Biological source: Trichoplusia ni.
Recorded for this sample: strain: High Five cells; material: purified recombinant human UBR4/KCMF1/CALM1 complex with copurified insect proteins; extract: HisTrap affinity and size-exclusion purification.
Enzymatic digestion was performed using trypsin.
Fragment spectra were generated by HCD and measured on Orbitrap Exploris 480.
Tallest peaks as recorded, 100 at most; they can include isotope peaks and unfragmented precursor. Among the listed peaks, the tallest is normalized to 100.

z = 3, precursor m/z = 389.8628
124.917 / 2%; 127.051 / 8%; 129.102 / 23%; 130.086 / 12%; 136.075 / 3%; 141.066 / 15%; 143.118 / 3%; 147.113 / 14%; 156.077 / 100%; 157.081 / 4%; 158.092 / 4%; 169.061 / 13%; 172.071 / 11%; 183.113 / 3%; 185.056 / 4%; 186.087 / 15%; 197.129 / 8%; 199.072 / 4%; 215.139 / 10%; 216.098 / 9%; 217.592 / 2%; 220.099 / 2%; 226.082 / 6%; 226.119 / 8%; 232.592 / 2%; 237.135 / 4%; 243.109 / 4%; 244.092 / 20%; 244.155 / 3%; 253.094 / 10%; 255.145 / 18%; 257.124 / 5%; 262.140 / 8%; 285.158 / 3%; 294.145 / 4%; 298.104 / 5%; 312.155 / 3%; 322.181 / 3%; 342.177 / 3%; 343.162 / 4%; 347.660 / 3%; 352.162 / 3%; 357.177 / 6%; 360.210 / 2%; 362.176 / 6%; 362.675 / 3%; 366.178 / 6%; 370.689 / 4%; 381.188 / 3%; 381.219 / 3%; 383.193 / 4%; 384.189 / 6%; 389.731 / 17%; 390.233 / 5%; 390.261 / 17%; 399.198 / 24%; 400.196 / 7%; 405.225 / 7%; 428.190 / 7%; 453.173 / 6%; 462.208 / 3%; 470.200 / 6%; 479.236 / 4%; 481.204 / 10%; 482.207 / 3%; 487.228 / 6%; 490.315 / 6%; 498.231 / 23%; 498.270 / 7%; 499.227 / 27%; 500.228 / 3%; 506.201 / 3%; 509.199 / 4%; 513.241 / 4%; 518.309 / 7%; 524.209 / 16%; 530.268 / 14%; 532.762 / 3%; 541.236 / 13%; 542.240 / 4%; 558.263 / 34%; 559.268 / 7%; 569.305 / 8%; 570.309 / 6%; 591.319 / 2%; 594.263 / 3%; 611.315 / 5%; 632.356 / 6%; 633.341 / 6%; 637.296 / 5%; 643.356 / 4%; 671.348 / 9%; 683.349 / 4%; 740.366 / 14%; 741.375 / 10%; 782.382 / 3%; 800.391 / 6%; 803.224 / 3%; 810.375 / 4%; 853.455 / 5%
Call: ANELGNAVHDK
Assignment confidence: 99%
Elemental formula: C48H78N16O18
Precursor mass error: -1.2 ppm
Bond coverage: 9 of 10
Source protein: Ankyrin-1-like isoform X1 (LOC113497879, A0A7E5VYS0)
Location: 2170-2180
Taxon: Trichoplusia ni
Order not fixed by the main ion series: A1-N2
Interpreted peaks: y1-H2O at 129.102; y1-NH3 at 130.086; y1 at 147.113; a2 at 158.092; b2-NH3 at 169.061; b2 at 186.087; internal GNA at 243.109; y2 at 262.140; y5 2+ at 285.158; b3-NH3 at 298.104; y6 2+ at 342.177; internal VHD at 352.162; internal NEL at 357.177; y7-NH3 2+ at 362.176; y7-NH3 2+ M+1 at 362.675; y7 2+ at 370.689; y3-H2O at 381.188; p-NH3 3+ at 384.189; y3 at 399.198; y4 at 498.270; y5 at 569.305; y5 M+1 at 570.309; y6 at 683.349; y7 at 740.366; y7 M+1 at 741.375; y8 at 853.455